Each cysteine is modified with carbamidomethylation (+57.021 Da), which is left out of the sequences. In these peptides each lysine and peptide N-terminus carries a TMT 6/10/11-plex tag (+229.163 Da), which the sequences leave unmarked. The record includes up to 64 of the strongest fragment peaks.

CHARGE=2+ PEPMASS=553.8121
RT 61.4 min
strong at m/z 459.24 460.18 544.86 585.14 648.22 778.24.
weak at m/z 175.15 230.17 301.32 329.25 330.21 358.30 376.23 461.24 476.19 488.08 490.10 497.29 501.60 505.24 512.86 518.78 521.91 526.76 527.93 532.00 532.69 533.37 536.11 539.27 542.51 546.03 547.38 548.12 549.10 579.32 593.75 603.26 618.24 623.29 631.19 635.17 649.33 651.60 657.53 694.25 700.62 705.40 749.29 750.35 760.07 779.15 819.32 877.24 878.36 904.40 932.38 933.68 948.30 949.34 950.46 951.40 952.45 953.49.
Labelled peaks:
| m/z | ion |
|---|---|
| 459.24 | y_4 |
| 230.17 | y_4²⁺ |
| 631.19 | y_6 |
| 778.24 | y_7 |
| 329.25 | b_1 |
| 476.19 | b_2 |
| 648.22 | b_4 |
| 819.32 | b_6 |
| 932.38 | b_7 |
| 505.24 | a_3 |
| 544.86 | prec-H2O²⁺ |
| 649.33 | b_4 M+1 |
| 779.15 | y_7 M+1 |
Candidates: {"VFGDGNLR": "99%"}
Modified residues: only the fixed ones
Source protein: E3 ubiquitin-protein ligase MIB2 (Mib2, Q8R516)
Measured neutral mass: 1105.610 Da

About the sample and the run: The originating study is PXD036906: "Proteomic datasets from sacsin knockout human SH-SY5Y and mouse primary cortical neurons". Species sampled: Mus musculus. Peptides were produced with trypsin as the protease. Frag. method: CID. Fragments were measured at unit resolution, so match them within 0.5 m/z.